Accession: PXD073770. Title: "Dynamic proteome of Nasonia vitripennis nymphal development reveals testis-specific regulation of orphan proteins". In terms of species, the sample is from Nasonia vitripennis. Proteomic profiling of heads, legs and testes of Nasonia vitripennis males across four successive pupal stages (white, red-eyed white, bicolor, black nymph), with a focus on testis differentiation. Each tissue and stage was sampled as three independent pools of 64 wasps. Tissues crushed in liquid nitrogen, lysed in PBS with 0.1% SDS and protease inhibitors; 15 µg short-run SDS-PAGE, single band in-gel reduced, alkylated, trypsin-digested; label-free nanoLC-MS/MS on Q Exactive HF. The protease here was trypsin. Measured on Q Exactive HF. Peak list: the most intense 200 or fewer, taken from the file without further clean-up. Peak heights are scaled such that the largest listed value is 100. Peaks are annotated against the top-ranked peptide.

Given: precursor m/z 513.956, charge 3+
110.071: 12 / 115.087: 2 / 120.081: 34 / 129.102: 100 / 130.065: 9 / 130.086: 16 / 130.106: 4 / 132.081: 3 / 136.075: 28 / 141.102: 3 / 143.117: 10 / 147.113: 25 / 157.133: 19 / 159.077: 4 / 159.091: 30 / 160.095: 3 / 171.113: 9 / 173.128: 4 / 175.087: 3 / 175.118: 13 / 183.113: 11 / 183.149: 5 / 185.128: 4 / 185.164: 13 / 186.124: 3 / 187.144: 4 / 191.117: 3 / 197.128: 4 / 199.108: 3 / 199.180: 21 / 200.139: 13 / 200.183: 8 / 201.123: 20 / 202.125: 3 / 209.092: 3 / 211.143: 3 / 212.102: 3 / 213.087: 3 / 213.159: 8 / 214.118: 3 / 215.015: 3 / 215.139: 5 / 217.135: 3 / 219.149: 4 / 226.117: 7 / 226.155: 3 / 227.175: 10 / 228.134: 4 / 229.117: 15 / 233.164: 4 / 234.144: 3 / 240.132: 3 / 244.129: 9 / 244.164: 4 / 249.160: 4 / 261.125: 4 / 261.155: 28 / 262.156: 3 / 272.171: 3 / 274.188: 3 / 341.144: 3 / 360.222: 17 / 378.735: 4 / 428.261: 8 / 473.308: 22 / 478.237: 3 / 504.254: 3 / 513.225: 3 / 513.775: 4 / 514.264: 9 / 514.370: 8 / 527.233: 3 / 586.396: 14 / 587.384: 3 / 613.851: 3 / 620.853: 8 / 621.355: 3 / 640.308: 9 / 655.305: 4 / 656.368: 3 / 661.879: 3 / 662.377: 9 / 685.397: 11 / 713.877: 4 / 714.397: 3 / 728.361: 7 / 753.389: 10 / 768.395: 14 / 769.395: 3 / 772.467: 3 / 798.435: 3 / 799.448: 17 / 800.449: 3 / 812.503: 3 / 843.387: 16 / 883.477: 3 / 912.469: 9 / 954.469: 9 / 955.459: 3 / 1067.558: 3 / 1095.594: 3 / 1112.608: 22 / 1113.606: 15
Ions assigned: y1-H2O (129.10), y1-NH3 (130.09), y1-H2O+i (130.11), y1 (147.11), imm(W) (159.09), imm(W)+i (160.10), a2 (201.12), a2+i (202.13), b2 (229.12), y2-NH3 (244.13), y2 (261.16), y2+i (262.16), internal-PDQ (341.14), y3 (360.22), y4 (473.31), y5 (586.40), y10^2 (620.85), y10^2+i (621.36), internal-PDQWL (640.31), y11^2 (656.37), y12^2 (713.88), internal-PDQWLI (753.39), b7 (768.40), b7+i (769.40), y6 (772.47), b8 (954.47), b9 (1067.56), y9-NH3 (1095.59), y9 (1112.61), y9+i (1113.61)
What it could be:
* IDAKPDQWLIVNK	0.99
Chemical formula: C71H114N18O20; Monoisotopic mass: 1538.8457 Da; Explained intensity: 47%; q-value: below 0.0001; Source protein: Aminopeptidase N (A0A7M7QJD4); Species: Nasonia vitripennis; Neutral mass: 1538.846 Da